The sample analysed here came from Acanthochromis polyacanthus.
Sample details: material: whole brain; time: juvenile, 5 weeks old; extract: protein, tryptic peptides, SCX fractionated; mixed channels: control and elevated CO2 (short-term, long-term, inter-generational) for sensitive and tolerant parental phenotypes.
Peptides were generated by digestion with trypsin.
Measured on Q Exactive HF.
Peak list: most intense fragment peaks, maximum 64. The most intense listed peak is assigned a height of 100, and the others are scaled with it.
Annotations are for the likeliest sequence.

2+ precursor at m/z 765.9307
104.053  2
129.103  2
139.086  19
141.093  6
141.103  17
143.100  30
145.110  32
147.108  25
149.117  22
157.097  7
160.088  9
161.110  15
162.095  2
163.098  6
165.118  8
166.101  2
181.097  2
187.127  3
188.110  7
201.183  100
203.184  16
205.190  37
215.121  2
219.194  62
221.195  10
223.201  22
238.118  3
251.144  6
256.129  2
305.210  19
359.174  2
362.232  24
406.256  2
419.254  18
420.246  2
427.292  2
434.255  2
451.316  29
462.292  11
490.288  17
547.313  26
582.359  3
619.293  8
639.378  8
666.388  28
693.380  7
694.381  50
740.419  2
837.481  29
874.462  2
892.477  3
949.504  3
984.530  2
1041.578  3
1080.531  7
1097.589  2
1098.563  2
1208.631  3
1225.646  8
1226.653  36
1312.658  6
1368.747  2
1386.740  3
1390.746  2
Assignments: 451.316 [y1], 582.359 [y2], 639.378 [y3], 740.419 [y4], 837.481 [y5], 984.530 [y6], 1041.578 [y7], 362.232 [b1], 419.254 [b2], 490.288 [b3], 547.313 [b4], 694.381 [b5], 892.477 [b7], 949.504 [b8], 1080.531 [b9], 874.462 [b7-18], 462.292 [a3], 666.388 [a5], 238.118 [int(PTG-18)], 256.129 [int(PTG)], 104.053 [imm(M)], 305.210 [whole tag]
Best candidate: [iTRAQ8plex]-GGAGFPTGMK[iTRAQ8plex]
Confidence: confident
Calculated monoisotopic mass: 1529.8486 Da; Precursor mass error: -1.1 ppm; Order not shown by the fragments: none